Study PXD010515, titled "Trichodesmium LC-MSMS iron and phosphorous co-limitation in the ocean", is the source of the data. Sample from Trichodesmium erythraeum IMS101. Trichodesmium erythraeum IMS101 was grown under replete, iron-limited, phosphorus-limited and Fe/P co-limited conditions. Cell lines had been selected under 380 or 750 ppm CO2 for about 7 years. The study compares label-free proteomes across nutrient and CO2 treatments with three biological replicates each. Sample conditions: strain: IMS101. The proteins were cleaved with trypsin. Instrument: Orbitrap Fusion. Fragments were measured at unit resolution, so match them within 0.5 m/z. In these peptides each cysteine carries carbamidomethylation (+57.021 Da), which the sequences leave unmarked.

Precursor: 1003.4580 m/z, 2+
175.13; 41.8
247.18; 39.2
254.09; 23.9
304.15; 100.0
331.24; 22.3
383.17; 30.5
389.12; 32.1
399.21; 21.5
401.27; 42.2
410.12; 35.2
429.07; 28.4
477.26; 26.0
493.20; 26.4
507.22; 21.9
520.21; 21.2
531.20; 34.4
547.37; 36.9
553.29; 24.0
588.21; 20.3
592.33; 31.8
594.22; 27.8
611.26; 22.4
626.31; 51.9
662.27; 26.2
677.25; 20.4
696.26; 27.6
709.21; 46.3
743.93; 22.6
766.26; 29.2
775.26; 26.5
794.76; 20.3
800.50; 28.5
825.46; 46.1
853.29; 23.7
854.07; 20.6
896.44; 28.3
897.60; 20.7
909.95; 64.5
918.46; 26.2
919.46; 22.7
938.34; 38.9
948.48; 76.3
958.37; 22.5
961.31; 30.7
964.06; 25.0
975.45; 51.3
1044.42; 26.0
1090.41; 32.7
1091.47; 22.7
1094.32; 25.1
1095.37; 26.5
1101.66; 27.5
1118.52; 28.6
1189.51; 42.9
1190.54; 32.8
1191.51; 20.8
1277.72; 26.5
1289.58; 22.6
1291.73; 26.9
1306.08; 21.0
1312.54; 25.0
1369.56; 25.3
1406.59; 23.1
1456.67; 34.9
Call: YQGTTSGGPNFAYDLCVR, probability 0.90
Molecular formula: C87H128N24O29S
Error: +0.7 ppm
Explained intensity: 12%
Protein: AMP-dependent synthetase and ligase (Tery_1972, Q113V1)
Species: Trichodesmium erythraeum
Order not fixed by the main ion series: Y1-F11, L15-V17
Ions assigned: {"y1": 175.13, "b3-H2O": 331.24, "y4": 547.37, "y5": 662.27, "b7-H2O": 677.25, "y6": 825.46, "y7": 896.44, "y7 isotope": 897.60}